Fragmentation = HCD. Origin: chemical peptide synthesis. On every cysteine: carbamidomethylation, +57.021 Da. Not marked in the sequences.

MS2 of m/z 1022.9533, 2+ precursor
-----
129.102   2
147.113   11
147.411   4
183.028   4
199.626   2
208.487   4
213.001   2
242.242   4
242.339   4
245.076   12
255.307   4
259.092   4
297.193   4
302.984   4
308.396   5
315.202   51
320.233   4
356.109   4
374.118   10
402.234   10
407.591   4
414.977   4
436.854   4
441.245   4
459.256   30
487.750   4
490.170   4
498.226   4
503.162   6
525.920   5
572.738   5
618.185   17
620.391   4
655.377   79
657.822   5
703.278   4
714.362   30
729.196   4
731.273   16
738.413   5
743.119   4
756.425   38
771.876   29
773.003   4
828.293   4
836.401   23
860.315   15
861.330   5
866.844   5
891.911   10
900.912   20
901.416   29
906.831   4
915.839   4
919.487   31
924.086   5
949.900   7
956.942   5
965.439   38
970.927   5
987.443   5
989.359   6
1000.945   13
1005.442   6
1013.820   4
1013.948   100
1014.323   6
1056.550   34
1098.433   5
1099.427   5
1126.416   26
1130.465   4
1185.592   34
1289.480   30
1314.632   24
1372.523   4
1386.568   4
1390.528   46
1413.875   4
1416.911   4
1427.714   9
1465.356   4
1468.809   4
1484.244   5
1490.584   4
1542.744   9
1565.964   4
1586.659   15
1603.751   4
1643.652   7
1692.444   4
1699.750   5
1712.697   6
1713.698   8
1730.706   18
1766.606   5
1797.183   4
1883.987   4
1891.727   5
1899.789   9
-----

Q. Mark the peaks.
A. 1013.948 = p-H2O++, 655.377 = y7, 315.202 = y3, 1390.528 = b11, 756.425 = y8, 965.439 = y17++, 1185.592 = y11, 1056.550 = y10, 919.487 = y9, 714.362 = y13++, 459.256 = y5, 1289.480 = b10, 771.876 = y14++, 901.416 = y16++ isotope, 1126.416 = b9, 1314.632 = y12, 836.401 = y15++, 900.912 = y16++, 1730.706 = b15, 618.185 = b5, 731.273 = b6, 1586.659 = b13, 860.315 = b7, 245.076 = b2, 147.113 = y1, 374.118 = b3, 891.911 = y16-H2O++, 402.234 = y4, 1427.714 = y13, 1542.744 = y14, 1713.698 = b15-H2O isotope, 949.900 = b17++, 1712.697 = b15-H2O, 503.162 = b4, 989.359 = b8, 657.822 = y12++, 738.413 = y8-H2O, 441.245 = y5-H2O, 703.278 = a6, 297.193 = y3-H2O, 356.109 = b3-H2O, 259.092 = internal-EE, 1372.523 = b11-H2O, 129.102 = y1-H2O

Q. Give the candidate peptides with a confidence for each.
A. DEEEDLEEHYTPVGSPAK
Probability correct: 0.99

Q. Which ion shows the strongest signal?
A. The annotation at m/z 1013.948 is p-H2O++, which stands for the whole peptide after loss of water.